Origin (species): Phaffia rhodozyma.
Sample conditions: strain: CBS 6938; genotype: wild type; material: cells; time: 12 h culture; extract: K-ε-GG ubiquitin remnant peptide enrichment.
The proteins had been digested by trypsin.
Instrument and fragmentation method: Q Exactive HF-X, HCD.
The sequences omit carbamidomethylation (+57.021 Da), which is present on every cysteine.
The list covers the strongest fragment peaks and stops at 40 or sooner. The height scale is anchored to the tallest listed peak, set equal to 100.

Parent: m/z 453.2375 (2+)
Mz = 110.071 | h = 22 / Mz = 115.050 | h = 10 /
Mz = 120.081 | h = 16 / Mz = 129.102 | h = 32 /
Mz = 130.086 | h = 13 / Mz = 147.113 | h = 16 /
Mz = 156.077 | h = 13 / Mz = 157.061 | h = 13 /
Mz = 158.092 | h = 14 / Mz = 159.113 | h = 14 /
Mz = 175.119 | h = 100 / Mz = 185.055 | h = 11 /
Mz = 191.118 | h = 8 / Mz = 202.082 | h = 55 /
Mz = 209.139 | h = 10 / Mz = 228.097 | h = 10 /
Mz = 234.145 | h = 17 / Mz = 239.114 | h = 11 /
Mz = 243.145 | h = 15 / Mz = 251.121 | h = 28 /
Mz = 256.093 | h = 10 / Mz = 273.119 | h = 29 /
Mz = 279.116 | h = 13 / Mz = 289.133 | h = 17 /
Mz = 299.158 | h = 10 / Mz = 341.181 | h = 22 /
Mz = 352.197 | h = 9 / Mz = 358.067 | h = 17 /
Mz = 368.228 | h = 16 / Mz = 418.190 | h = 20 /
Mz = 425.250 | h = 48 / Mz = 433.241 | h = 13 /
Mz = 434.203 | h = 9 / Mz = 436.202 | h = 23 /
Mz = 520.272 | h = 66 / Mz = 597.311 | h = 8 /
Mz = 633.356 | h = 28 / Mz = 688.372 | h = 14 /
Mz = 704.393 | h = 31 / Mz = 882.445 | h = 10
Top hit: SNALSAQSK (confidence 0.99)
Modifications: none | Monoisotopic mass: 904.4614 Da | Error: -1.1 ppm | Explained intensity: 38% | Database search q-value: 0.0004 | Protein's organism: Phaffia rhodozyma | Measured neutral mass: 904.460 Da | Order taken from the database: S1-N2, A6-Q7
Explained peaks:
147.113	y1
234.145	y2
433.241	y4
520.272	y5
633.356	y6
704.393	y7
202.082	b2
273.119	b3
129.102	y1-H2O
130.086	y1-NH3
185.055	b2-NH3
256.093	b3-NH3